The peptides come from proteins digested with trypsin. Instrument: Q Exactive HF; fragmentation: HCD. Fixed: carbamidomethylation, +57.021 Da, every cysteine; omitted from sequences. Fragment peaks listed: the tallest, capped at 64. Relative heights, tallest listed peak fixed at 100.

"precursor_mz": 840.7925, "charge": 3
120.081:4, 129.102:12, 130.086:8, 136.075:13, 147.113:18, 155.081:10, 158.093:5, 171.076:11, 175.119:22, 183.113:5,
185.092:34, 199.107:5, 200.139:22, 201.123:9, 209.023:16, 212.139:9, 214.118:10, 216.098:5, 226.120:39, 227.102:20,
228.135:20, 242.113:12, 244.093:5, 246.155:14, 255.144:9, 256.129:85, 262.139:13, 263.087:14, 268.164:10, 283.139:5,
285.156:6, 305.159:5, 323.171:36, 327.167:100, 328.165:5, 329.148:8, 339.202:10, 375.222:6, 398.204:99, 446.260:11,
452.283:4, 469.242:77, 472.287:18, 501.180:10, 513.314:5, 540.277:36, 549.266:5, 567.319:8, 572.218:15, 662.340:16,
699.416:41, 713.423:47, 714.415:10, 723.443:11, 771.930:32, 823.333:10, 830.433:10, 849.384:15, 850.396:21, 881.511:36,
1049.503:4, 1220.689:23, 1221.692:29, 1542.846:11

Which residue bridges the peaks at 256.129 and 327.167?
The difference is 71.038, which corresponds to alanine (A), residue mass 71.037.

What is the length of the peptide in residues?
Residues: 27.

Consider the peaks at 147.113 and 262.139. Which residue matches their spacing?
The peaks are 115.026 apart, matching aspartate (D) with residue mass 115.027.

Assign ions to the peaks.
m/z 147.113: y1
m/z 262.139: y2
m/z 375.222: y3
m/z 446.260: y4
m/z 713.423: y7
m/z 881.511: y9
m/z 1220.689: y12
m/z 1542.846: y15
m/z 771.930: y15(2+)
m/z 185.092: b2
m/z 256.129: b3
m/z 327.167: b4
m/z 398.204: b5
m/z 469.242: b6
m/z 540.277: b7
m/z 129.102: y1-H2O
m/z 130.086: y1-NH3
m/z 228.135: a3
m/z 155.081: internal-GP
m/z 199.107: internal-PE-CO
m/z 214.118: internal-AAA
m/z 226.120: internal-PQ
m/z 227.102: internal-PE
m/z 268.164: internal-PGL
m/z 283.139: internal-GPQ
m/z 285.156: internal-AAAA
m/z 323.171: internal-PQP
m/z 339.202: internal-APGL
m/z 549.266: internal-PPQPE
m/z 1221.692: y12+i

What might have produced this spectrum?
(+42.01)-AAAAAAAVGGPQPPQPELPAPGLALDK
Estimated confidence: 99%

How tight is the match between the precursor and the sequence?
Since the calculated m/z is 840.7867, the error works out to +6.9 ppm.

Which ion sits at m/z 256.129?
The identity of the m/z 256.129 peak is b3: the first 3 residues (AAA), charge 1+.

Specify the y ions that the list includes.
y1, y2, y3, y4, y7, y9, y12 and y15.

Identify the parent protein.
E3 ubiquitin-protein ligase (UBR3, A0ABI7ZN83), residues 2 to 28.